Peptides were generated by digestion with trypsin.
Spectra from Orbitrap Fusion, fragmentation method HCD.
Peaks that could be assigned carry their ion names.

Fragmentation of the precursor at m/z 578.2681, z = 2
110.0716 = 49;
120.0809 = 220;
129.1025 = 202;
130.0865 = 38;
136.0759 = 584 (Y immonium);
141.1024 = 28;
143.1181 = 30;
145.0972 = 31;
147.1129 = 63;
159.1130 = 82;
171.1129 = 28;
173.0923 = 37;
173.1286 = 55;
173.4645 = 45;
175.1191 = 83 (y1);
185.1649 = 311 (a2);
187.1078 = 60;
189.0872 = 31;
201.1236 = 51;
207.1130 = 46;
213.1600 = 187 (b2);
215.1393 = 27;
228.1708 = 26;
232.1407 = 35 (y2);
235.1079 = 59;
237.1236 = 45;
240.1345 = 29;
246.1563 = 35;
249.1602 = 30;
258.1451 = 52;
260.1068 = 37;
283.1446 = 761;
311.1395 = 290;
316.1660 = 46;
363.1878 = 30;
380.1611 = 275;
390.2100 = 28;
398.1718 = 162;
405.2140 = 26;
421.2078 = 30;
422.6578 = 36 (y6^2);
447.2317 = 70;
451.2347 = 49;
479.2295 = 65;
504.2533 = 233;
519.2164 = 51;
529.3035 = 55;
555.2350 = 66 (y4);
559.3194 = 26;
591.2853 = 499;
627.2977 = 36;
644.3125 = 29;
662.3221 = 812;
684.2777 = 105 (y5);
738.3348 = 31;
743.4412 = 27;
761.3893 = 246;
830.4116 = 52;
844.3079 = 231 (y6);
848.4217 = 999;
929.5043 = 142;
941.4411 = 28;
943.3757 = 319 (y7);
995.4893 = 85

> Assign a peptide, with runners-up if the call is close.
1. VIVC[Carbamidomethyl]EYC[Carbamidomethyl]GR, 99%

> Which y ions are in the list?
y1, y2, y4, y5, y6 and y7.

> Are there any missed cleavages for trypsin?
No, none.

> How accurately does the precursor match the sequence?
By calculation the m/z is 578.2679, which means an error of +0.3 ppm.

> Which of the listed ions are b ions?
b2.